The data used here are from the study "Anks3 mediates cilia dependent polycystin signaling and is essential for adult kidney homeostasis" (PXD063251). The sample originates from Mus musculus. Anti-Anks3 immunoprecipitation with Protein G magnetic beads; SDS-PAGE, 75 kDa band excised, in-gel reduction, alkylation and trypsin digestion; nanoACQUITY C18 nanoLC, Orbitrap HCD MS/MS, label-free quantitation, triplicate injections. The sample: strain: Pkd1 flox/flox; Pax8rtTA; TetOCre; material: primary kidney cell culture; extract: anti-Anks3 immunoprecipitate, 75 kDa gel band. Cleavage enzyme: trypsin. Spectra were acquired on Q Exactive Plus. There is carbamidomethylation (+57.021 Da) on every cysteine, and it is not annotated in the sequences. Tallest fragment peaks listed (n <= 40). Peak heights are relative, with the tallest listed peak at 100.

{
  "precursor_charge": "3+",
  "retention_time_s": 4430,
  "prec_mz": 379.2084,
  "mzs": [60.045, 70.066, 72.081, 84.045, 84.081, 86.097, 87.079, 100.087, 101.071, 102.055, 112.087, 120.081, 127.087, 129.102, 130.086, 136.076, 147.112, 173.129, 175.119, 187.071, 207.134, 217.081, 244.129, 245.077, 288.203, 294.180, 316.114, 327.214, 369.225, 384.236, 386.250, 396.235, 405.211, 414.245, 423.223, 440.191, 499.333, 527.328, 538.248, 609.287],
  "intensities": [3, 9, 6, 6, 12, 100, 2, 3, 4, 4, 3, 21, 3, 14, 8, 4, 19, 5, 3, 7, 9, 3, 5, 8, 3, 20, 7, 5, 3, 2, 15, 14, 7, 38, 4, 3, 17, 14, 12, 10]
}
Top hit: RLGSLADEFK [0.99]
Mods: none
Chemical formula: C50H82N14O16
Theoretical neutral mass: 1134.6033 Da
Precursor mass error: +0.0 ppm
Share of listed intensity explained: 86%
Bonds covered: 7 of 9
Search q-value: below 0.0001
From protein: X-ray repair cross-complementing protein 6 (Xrcc6, P23475)
Residues the ladder does not order: R1-G3
Ions assigned:
ion	m/z
immonium S	60.045
immonium E-18	84.045
immonium K-17	84.081
immonium L/I	86.097
immonium E	102.055
immonium R-17	112.087
immonium F	120.081
b2-17^2	127.087
y1-18	129.102
y1-17	130.086
y1	147.112
internal-AD	187.071
internal-DE-28	217.081
internal-DE	245.077
y2	294.180
internal-ADE	316.114
b3	327.214
a4	386.250
b4-18	396.235
y3-18	405.211
b4	414.245
y3	423.223
a5	499.333
b5	527.328
y4	538.248
y5	609.287